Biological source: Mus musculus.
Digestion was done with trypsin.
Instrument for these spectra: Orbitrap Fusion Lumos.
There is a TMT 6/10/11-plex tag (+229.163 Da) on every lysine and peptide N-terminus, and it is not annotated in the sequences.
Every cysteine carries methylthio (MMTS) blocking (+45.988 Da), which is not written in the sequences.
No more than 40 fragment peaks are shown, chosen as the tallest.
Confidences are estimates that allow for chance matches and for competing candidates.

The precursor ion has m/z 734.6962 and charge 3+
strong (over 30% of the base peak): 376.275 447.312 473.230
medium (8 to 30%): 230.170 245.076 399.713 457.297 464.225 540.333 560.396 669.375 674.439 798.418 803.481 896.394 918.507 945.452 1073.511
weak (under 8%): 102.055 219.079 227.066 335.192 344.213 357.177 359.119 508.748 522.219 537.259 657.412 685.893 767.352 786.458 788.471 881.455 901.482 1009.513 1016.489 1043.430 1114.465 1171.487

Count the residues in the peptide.
Peptide length = 15 residues.

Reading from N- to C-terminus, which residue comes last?
K, lysine.

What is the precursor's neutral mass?
2201.067 Da. Working: subtract the proton mass 1.00728 from the m/z, then multiply by 3.

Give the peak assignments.
y(1) +K at 376.275, y(2) +A at 447.312, y(3) +I at 560.396, y(4) +N at 674.439, y(5) +E at 803.481, y(6) +D at 918.507, b(1) +N at 344.213, b(2) +L at 457.297, b(4) +T(ph)E at 767.352, b(5) +E at 896.394, b(6) +M(ox) at 1043.430, b(7) +A at 1114.465, b(8) +G at 1171.487, y(4)-NH3 at 657.412, y(5)-NH3 at 786.458, y(6)-NH3 at 901.482, b(3)-H3PO4 at 540.333, b(4)-H3PO4 at 669.375, b(5)-H3PO4 at 798.418, b(6)-H3PO4 at 945.452, b(7)-H3PO4 at 1016.489, b(8)-H3PO4 at 1073.511, internal M(ox)A at 219.079, internal DE-H2O at 227.066, internal DE at 245.076, internal ENI at 357.177, internal DEN at 359.119, imm. E at 102.055, intact tag at 230.170

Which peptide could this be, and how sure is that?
{"NLT(ph)EEM(ox)AGLDENIAK": 0.99}

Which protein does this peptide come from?
Myosin-4 (Myh4, Q5SX39), residues 981 to 995 (other genes whose proteins hold it: 1).

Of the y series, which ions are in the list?
y1, y2, y3, y4, y5 and y6.